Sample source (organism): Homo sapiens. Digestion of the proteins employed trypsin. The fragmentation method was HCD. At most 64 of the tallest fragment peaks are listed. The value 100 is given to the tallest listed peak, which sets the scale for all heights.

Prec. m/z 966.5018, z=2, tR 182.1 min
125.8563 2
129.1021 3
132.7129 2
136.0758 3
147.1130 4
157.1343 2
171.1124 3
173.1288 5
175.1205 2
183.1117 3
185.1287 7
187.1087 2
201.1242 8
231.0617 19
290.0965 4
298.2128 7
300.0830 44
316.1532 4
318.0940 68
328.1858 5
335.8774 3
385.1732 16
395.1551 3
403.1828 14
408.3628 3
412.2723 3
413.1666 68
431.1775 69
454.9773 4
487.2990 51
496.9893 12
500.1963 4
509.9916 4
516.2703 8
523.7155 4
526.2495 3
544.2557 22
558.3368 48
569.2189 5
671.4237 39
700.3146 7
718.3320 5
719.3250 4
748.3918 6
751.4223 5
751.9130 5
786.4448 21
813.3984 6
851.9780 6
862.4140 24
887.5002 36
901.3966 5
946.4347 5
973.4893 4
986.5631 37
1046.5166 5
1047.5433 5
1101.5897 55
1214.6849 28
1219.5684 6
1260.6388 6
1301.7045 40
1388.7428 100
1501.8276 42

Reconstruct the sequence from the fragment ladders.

Precursor at m/z 966.5018 and 2+, hence neutral mass 1930.989 Da.

The y-ion series, read from the C-terminus, with a start of 19.018 (water plus a proton):
y1 147.1130: +128.0952 = K
y(n) 487.2990: +340.1860 = a gap, not read here
y(n) 558.3368: +71.0378 = A
y(n) 671.4237: +113.0869 = L/I
y(n) 786.4448: +115.0211 = D
y(n) 887.5002: +101.0554 = T
y(n) 986.5631: +99.0629 = V
y(n) 1101.5897: +115.0266 = D
y(n) 1214.6849: +113.0952 = L/I
y(n) 1301.7045: +87.0196 = S
y(n) 1388.7428: +87.0383 = S
y(n) 1501.8276: +113.0848 = L/I
Step from the last y ion to MH+: 430.17 = a gap, not read here

b ions: N-terminus first, starting mass one proton (1.007):
b2 231.0617: +230.0544 = tentatively D + D
b3 318.0940: +87.0323 = S
b4 431.1775: +113.0835 = L/I
b5 544.2557: +113.0782 = L/I
b7 718.3320: +174.0763 = tentatively S + S
b9 946.4347: +228.1027 = possibly D + L/I, or E + V, or M + P, or N + N (order not shown)

Reading, N- to C-terminus: <gap 230.0544>SLLSSLDVTDLA<gap 340.1860>K (unresolved stretches are given as masses). Mass does not tell L from I, so L stands for either.

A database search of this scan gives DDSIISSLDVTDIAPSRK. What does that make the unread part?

- DD: calculated 230.054, observed 230.0544
- PSR: calculated 340.186, observed 340.1860
Calculated mass 1930.985 Da; observed 1930.989 Da.

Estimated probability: 99%
Peaks accounted for: {"129.1021": "y1-H2O", "147.1130": "y1", "157.1343": "IA-CO internal", "173.1288": "SI-CO internal", "183.1117": "SI-H2O internal", "185.1287": "IA internal", "201.1242": "SI internal", "231.0617": "b2", "290.0965": "a3", "300.0830": "b3-H2O", "316.1532": "DSI internal", "318.0940": "b3", "328.1858": "LDV internal", "403.1828": "a4", "413.1666": "b4-H2O", "431.1775": "b4", "487.2990": "y4", "516.2703": "a5", "526.2495": "b5-H2O", "544.2557": "b5", "558.3368": "y5", "671.4237": "y6", "700.3146": "b7-H2O", "718.3320": "b7", "751.4223": "y14^2", "786.4448": "y7", "813.3984": "b8-H2O", "887.5002": "y8", "946.4347": "b9", "986.5631": "y9", "1101.5897": "y10", "1214.6849": "y11", "1301.7045": "y12", "1388.7428": "y13", "1501.8276": "y14"}